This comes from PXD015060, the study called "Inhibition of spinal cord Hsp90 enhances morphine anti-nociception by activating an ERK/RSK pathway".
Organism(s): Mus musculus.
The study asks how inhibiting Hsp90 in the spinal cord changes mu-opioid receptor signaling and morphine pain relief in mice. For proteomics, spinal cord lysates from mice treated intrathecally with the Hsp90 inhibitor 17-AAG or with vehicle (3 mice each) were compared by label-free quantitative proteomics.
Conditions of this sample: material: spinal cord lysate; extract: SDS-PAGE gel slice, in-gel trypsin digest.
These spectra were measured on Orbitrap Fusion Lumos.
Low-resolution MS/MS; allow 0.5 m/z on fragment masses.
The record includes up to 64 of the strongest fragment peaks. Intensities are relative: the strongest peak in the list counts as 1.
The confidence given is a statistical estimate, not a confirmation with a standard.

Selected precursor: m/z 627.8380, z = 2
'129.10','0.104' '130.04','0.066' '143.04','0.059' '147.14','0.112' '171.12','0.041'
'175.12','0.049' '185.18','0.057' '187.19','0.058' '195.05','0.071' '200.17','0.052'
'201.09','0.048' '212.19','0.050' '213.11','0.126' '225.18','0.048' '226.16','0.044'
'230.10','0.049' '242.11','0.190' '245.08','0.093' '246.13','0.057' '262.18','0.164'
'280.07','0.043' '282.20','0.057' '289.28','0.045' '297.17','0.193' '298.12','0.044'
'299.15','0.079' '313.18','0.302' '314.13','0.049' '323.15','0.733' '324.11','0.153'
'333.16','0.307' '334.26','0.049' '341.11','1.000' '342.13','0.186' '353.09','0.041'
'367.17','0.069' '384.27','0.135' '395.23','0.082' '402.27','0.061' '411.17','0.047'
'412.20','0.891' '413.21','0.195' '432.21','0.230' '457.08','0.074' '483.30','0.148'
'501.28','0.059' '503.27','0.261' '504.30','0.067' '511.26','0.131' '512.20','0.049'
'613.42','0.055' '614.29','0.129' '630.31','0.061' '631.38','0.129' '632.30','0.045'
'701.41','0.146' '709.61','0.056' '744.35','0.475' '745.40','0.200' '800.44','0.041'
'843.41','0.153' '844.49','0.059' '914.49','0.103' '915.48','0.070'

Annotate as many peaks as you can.
y1-H2O: 129.10
y1: 147.14
a2: 185.18
b2-H2O: 195.05
b2: 213.11
y2-NH3: 245.08
y2: 262.18
a3: 313.18
b3-H2O: 323.15
y3: 333.16
b3: 341.11
a4: 384.27
b4-NH3: 395.23
b4: 412.20
b4 iso1: 413.21
y4: 432.21
a5: 483.30
y5: 503.27
y5 iso1: 504.30
b5: 511.26
b5 iso1: 512.20
y6-H2O: 613.42
y6-NH3: 614.29
y6: 631.38
y6 iso1: 632.30
y7: 744.35
y7 iso1: 745.40
y8: 843.41
y8 iso1: 844.49
y9: 914.49
y9 iso1: 915.48

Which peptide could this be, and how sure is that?
1. (-nh3)-QTQAVLQAVADK - 99%